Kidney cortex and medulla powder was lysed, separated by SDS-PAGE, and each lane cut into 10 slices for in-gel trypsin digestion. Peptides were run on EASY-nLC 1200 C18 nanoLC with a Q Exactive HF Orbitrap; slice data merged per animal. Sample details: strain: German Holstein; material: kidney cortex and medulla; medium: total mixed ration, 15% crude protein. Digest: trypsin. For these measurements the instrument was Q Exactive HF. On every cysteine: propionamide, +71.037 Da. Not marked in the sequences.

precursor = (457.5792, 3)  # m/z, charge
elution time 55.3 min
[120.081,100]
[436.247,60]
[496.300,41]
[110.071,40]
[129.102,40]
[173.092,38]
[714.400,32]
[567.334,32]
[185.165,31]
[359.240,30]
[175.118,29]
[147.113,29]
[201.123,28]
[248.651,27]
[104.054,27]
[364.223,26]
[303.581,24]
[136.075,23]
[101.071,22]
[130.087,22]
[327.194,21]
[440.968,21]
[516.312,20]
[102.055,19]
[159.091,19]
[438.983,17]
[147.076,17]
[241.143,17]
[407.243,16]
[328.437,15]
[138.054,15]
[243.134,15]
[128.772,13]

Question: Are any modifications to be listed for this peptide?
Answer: Yes. Modification(s): oxidation on M1.

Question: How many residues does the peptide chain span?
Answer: 12 residues long.

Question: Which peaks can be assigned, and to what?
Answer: y1 = 175.118; y3 = 359.240; y4 = 496.300; y4^2 = 248.651; y5 = 567.334; y6 = 714.400; y7^2 = 407.243; precursor-CH4SO^3 = 436.247; internal LE = 243.134; Imm-E = 102.055; Imm-M = 104.054; Imm-H = 110.071; Imm-F = 120.081

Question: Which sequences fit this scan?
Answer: {"M(+15.99)PALEVFAHALR": "almost certain"}